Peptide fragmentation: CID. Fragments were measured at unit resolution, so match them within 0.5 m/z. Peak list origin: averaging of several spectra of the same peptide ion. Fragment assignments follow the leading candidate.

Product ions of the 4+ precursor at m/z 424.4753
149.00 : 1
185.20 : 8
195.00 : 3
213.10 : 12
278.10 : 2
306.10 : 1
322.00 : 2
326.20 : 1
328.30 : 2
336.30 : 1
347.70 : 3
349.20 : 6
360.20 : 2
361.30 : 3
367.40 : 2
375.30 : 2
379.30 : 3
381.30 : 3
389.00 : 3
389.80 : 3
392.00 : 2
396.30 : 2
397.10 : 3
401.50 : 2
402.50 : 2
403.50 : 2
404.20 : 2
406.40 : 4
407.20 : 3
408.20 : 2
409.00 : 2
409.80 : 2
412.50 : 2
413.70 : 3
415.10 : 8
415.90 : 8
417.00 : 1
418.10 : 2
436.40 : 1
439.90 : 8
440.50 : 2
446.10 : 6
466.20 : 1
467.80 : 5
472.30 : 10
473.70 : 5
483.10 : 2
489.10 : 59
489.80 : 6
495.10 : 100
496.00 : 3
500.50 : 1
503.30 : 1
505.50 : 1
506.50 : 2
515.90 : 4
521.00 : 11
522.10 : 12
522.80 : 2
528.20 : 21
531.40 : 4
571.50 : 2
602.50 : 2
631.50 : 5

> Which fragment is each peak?
361.30  y3 +VSR
531.40  y5 +GI
472.30  y8^2 +QFH
521.00  y9^2 +P
571.50  y10^2 +T
495.10  y13^3 +M[Oxidation]GH
528.20  y14^3 +V
213.10  b2 +LV
489.10  y13-H2O^3
522.10  y14-H2O^3
185.20  a2

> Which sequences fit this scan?
LVM[Oxidation]GHTPQFHGIVSR
Match confidence: firm

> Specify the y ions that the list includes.
y3, y5, y8, y9, y10, y13 and y14.

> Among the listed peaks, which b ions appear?
b2.

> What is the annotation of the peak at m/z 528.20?
That's y14^3 at m/z 528.20, in other words the last 14 residues (VMGHTPQFHGIVSR), charge 3+.